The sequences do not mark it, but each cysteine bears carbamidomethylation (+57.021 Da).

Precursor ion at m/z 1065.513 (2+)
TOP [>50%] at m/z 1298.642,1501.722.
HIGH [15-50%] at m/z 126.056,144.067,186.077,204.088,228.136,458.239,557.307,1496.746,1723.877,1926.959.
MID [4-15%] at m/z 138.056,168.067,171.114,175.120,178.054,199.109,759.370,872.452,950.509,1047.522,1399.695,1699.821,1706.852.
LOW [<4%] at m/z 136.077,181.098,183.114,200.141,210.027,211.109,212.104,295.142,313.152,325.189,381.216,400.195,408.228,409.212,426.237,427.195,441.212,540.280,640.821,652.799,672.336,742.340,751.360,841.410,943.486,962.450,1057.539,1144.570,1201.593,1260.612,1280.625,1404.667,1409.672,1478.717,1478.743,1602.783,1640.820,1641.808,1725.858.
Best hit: LNPTPGSNAISDVPGER with O-linked sugar of composition HexNAc2 (+406.159 Da); the site is not settled, probability 90%
Explained peaks: 175.120 (y1); 458.239 (y4); 557.307 (y5); 672.336 (y6); 759.370 (y7); 872.452 (y8); 943.486 (y9); 1057.539 (y10); 1144.570 (y11); 1201.593 (y12); 1298.642 (y13); 1399.695 (y14); 1496.746 (y15); 228.136 (b2); 325.189 (b3); 426.237 (b4); 441.212 (y4-NH3); 540.280 (y5-NH3); 742.340 (y7-NH3); 1280.625 (y13-H2O); 640.821 (y13-H2O(2+)); 211.109 (b2-NH3); 408.228 (b4-H2O); 409.212 (b4-NH3); 200.141 (a2); 138.056 (HexNAc fragment); 144.067 (HexNAc fragment); 168.067 (HexNAc-2H2O); 186.077 (HexNAc-H2O); 204.088 (HexNAc); 1723.877 (Y0); 1926.959 (Y1); 171.114 (internal PT-CO); 181.098 (internal PT-H2O); 199.109 (internal PT); 212.104 (internal NP); 295.142 (internal NPT-H2O); 313.152 (internal NPT); 427.195 (internal PGSNA)

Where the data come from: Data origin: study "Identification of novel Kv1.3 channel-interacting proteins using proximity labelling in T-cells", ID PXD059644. The sample under study is from Homo sapiens. Recorded for this sample: strain: Jurkat clone E6-1; material: cells; medium: RPMI-1640 with 10% FBS. The proteins underwent trypsin digestion. The instrument was Q Exactive. Fragment peaks have been charge-reduced to 1+ wherever their charge could be determined.